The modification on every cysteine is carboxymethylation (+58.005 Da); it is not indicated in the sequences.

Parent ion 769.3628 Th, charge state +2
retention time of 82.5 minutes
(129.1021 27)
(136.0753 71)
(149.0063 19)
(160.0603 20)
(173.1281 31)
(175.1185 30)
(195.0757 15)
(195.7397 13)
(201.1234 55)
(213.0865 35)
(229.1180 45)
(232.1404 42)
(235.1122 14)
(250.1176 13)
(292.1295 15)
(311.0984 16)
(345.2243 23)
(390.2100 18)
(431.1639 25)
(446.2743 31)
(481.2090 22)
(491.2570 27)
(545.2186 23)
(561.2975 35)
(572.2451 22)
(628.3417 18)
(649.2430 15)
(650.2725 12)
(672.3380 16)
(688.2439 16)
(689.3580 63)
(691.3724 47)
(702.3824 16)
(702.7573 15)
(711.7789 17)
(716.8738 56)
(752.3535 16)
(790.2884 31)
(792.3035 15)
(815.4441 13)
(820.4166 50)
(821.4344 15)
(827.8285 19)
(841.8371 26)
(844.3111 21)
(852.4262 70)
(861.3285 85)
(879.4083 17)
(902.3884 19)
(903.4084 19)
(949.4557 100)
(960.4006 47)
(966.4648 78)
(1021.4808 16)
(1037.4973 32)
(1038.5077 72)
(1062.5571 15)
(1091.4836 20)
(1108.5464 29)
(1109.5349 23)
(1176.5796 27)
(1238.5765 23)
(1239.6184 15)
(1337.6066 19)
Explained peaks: {"y1 +R": 175.1185, "y2 +G": 232.1404, "y4 +SA": 390.2100, "y5 +T": 491.2570, "y7 +SI": 691.3724, "y8 +E": 820.4166, "y9 +E": 949.4557, "y11 +NL": 1176.5796, "y12 +C": 1337.6066, "b2 +SL": 201.1234, "a2": 173.1281}
First choice: SLCNLEESITSAGR 0.99
Molecular formula: C61H104N18O26S; Theoretical neutral mass: 1536.7090 Da; Precursor mass error: +1.3 ppm; Matched intensity: 23%; Precursor neutral mass: 1536.711 Da; Residues the ladder does not order: S1-L2, N4-L5, S8-I9, S11-A12

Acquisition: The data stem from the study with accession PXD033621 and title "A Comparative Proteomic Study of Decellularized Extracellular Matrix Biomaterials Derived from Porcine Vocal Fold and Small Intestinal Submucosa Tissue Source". The biological material was derived from Sus scrofa. Sample conditions: material: vocal fold; treatment: decellularized. For digestion, trypsin was used. Acquired on Orbitrap Fusion.